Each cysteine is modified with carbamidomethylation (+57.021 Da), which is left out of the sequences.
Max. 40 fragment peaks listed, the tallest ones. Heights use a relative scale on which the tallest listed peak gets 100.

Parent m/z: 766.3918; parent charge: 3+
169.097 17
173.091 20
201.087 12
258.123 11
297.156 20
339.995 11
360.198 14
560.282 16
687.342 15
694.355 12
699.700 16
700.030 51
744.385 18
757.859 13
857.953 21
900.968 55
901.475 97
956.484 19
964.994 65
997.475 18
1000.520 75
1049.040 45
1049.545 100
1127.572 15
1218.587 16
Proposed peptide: AEPAQSNLLRPDNAFLAEQGR
Reliability: 90%
Theoretical neutral mass: 2296.1560 Da | Precursor mass error: -1.1 ppm | Protein match: Probable FAD-dependent oxidoreductase PA4991 (PA4991, Q9HUH4) | Species: Pseudomonas aeruginosa | Neutral mass: 2296.154 Da | Order taken from the database: A1-E2, S6-L9, R10-L16, A17-E18, Q19-R21
What each peak is: [(169.097, "internal-PA"), (173.091, "a2"), (201.087, "b2"), (297.156, "internal-PAQ"), (360.198, "y3"), (560.282, "y5"), (687.342, "y12²⁺"), (699.700, "y19³⁺"), (900.968, "y16²⁺"), (901.475, "y16²⁺ 13C"), (956.484, "y17-NH3²⁺"), (964.994, "y17²⁺"), (1000.520, "y18²⁺"), (1049.040, "y19²⁺"), (1049.545, "y19²⁺ 13C")]

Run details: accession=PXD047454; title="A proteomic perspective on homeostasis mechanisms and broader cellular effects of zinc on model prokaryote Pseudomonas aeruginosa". The material is from Pseudomonas aeruginosa PAO1. Sample conditions: material: cells; medium: M9 minimal medium; time: 16 h (mid-log phase). Proteins were subjected to digestion with trypsin. Data were collected on Q Exactive.